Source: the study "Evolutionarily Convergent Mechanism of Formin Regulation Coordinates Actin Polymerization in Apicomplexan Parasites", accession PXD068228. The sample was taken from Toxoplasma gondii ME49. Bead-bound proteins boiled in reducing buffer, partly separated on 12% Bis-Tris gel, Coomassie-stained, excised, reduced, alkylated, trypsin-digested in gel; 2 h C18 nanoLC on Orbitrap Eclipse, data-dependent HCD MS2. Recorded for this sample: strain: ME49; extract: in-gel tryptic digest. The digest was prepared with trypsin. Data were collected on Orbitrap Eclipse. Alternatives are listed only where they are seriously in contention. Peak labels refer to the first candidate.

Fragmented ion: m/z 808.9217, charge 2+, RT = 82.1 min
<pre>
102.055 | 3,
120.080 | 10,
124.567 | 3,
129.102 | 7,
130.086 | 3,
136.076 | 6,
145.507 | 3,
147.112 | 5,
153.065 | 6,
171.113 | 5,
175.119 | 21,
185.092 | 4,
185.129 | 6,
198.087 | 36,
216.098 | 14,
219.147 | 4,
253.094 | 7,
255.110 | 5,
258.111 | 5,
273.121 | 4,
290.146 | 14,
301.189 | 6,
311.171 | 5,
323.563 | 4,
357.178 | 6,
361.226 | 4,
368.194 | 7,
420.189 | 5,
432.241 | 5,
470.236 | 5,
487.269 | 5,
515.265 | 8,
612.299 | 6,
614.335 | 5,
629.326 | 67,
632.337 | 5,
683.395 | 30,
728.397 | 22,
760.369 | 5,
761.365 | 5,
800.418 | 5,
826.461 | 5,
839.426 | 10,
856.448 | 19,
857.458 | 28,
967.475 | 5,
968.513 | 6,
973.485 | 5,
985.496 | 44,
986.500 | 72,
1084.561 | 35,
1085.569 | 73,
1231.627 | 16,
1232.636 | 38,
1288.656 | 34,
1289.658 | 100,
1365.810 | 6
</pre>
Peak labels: 175.119 y1+, 290.146 y2+, 629.326 y5+, 728.397 y6+, 856.448 y7+, 985.496 y8+, 1084.561 y9+, 1231.627 y10+, 1288.656 y11+, 216.098 b3+, 632.337 b7+, 1085.569 b11+, 273.121 y2-NH3+, 612.299 y5-NH3+, 839.426 y7-NH3+, 967.475 y8-H2O+, 198.087 b3-H2O+, 311.171 b4-H2O+, 368.194 b5-H2O+, 515.265 b6-H2O+, 614.335 b7-H2O+, 800.418 p-NH3++, 171.113 internal-LG, 185.129 internal-AL, 258.111 internal-EQ, 357.178 internal-VEQ, 102.055 E immonium, 120.080 F immonium
Rank 1: GSALGFVEQVPLEDR
Probability: 99%
PTMs: none | Chemical formula: C71H113N19O24 | Explained intensity: 56% | Bond coverage: 11 of 14 | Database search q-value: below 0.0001 | Protein match: Membrane protein FtsH1 (TGME49_259260, S8F7C1) | Protein positions: 758-772 | Neutral mass: 1615.829 Da | Order not shown by the fragments: G1-A3, L12-E13